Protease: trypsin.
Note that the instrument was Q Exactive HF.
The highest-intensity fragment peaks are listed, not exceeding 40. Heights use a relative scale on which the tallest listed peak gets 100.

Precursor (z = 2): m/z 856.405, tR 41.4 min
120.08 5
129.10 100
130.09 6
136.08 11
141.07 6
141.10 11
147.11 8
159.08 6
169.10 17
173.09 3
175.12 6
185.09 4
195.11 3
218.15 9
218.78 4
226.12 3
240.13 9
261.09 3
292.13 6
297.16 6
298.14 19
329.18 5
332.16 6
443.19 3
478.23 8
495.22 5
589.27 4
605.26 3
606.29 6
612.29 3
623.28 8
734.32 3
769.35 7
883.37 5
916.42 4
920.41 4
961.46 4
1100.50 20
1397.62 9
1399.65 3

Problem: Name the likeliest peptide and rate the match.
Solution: GEKPAEPSFYQMEAK
Confidence: 99%

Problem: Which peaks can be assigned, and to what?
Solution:
| m/z | ion |
|---|---|
| 129.10 | y1-H2O |
| 1100.50 | y9 |
| 298.14 | b3-NH3 |
| 136.08 | imm Y |
| 1397.62 | y12 |
| 218.15 | y2 |
| 478.23 | y4 |
| 147.11 | y1 |
| 623.28 | PSFYQ internal |
| 769.35 | y6 |
| 297.16 | b3-H2O |
| 130.09 | y1-NH3 |
| 159.08 | a2 |
| 332.16 | PSF internal |
| 606.29 | y5 |
| 120.08 | imm F |
| 495.22 | PSFY internal |
| 329.18 | y3-H2O |
| 916.42 | y7 |
| 589.27 | y5-NH3 |

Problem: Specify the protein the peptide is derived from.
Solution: Acyl-CoA-binding protein (IFM53868_03001, A0ABQ1AFQ1, Aspergillus udagawae), residues 94 to 108; the same sequence is also encoded elsewhere (other genes: 4).